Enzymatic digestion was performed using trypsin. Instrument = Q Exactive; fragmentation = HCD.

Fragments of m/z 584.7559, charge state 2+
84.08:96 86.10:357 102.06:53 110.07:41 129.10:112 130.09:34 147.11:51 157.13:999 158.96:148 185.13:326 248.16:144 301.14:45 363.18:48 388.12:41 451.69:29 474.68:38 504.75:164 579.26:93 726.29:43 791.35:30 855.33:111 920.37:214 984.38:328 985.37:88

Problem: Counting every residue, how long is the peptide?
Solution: Length: 10 residues.

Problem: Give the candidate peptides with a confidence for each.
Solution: AIEEM[+15.9949]SEDTK
How sure: 0.99

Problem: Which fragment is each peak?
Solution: {"y1": 147.11, "y2": 248.16, "y3": 363.18, "y5": 579.26, "y6": 726.29, "y7": 855.33, "y8": 984.38, "b2": 185.13, "y1-H2O": 129.10, "y1-NH3": 130.09, "a2": 157.13, "imm. K-NH3": 84.08, "imm. L/I": 86.10, "imm. E": 102.06}

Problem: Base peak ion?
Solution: At m/z 157.13 the ion is a2, which denotes the first 2 residues (AI), charge 1+, minus CO.

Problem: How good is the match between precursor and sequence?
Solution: The mass error is +0.6 ppm, as the calculated m/z is 584.7555.

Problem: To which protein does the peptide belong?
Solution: Protein HEAT INTOLERANT 4 (HIT4, A2RVJ8), residues 384 to 393 (not unique: other genes encoding it, 2).